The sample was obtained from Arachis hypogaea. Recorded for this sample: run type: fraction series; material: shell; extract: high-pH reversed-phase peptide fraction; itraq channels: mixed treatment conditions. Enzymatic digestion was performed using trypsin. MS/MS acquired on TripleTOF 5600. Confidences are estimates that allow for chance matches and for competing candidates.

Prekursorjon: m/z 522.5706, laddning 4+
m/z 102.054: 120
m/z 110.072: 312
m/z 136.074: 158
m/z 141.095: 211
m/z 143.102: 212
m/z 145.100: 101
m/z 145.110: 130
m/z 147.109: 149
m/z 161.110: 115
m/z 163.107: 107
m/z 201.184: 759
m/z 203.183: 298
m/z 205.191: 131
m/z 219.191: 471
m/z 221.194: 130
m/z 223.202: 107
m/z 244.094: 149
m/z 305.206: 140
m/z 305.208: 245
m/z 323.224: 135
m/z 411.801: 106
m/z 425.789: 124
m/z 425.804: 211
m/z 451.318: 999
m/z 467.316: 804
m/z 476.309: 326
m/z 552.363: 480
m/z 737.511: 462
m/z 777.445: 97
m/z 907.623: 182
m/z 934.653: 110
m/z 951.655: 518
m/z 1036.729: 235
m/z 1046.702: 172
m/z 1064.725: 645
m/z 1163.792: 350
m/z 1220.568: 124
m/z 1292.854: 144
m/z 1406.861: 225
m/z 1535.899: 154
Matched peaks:
* 451.318 = y1 +K(itraq8)
* 552.363 = y2 +T
* 737.511 = b1 +(itraq8)-K(itraq8)
* 425.804 = b2^2 +L
* 951.655 = b3 +T
* 476.309 = b3^2
* 1064.725 = b4 +I
* 1163.792 = b5 +V
* 1292.854 = b6 +E
* 1406.861 = b8 +GG
* 1535.899 = b9 +E
* 777.445 = y5-H2O
* 934.653 = b3-NH3
* 467.316 = b3-H2O^2
* 1046.702 = b4-H2O
* 1036.729 = a4
* 244.094 = internal EGG
* 102.054 = imm(E)
* 305.208 = tag ion
Assignment: (itraq8)-K(itraq8)LTIVEGGETK(itraq8)
Conf.: 99%
Mods: an iTRAQ 8-plex tag on the N-terminus, an iTRAQ 8-plex tag on K1 and an iTRAQ 8-plex tag on K11; Chemical formula: C72[13C]21H163N22[15N]3O27; Calculated mass: 2086.2766 Da; Error: -11.1 ppm; Explained intensity: 61%; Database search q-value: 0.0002; Protein match: Bet v I/Major latex protein domain-containing protein (Ahy_A01g001027, A0A445ELU7); Location: 54-64; Protein's organism: Arachis hypogaea; Order not shown by the fragments: none